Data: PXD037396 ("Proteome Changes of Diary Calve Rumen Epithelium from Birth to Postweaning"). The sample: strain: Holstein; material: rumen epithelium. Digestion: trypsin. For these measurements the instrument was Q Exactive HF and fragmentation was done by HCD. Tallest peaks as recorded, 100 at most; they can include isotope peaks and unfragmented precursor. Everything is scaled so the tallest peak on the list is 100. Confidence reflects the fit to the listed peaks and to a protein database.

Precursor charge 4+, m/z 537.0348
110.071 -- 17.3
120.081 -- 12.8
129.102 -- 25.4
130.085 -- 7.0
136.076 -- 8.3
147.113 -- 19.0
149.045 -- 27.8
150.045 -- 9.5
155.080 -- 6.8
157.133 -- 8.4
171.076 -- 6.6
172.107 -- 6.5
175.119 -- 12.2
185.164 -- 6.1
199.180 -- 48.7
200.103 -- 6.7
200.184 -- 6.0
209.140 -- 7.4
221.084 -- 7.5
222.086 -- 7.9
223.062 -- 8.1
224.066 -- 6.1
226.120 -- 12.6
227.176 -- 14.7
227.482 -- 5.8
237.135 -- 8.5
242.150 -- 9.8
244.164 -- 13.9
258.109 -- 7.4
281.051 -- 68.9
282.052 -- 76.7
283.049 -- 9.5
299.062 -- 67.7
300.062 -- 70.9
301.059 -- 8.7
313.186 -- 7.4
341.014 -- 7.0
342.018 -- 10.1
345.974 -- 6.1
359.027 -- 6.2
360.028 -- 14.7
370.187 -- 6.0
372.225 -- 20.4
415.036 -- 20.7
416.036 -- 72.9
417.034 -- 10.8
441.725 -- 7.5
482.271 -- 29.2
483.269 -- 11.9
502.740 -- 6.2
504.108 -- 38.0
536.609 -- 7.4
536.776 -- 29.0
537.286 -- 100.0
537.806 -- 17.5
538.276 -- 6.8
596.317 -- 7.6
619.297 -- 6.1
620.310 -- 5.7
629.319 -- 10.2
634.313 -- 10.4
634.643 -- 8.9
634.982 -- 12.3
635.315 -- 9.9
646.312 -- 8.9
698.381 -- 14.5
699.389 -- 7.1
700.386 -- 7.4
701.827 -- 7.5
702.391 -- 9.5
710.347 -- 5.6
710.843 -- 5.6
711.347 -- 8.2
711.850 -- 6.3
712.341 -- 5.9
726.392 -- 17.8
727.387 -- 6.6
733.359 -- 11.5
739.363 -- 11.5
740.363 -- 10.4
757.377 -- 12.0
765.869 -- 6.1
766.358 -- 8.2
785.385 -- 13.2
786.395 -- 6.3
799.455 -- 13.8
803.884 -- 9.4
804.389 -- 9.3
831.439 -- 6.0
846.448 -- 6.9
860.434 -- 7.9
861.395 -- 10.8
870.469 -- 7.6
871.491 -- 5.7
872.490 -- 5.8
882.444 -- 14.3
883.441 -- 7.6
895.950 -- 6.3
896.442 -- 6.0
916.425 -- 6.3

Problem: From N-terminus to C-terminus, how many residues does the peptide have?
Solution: The peptide has 18 residues.

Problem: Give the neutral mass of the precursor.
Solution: 2144.110 Da, the result of (m/z minus 1.00728) times 4.

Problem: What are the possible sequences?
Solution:
  LLQALGQHYNHLQEQPQK | 99%

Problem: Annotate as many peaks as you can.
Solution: 147.113 y1, 372.225 y3, 629.319 y5, 757.377 y6, 870.469 y7, 711.347 y11^2, 803.884 y13^2, 860.434 y14^2, 895.950 y15^2, 227.176 b2, 129.102 y1-H2O, 130.085 y1-NH3, 482.271 y4-H2O, 739.363 y6-H2O, 370.187 y6-H2O^2, 634.313 y10-NH3^2, 199.180 a2, 110.071 immonium H, 136.076 immonium Y, 200.184 a2 iso1, 483.269 y4-H2O iso1, 711.850 y11^2 iso1, 740.363 y6-H2O iso1, 804.389 y13^2 iso1

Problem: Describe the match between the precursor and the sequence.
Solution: Error in ppm: -1.2 (calculated m/z 537.0354).

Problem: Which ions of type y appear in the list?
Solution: y1, y3, y5, y6, y7, y11, y13, y14 and y15.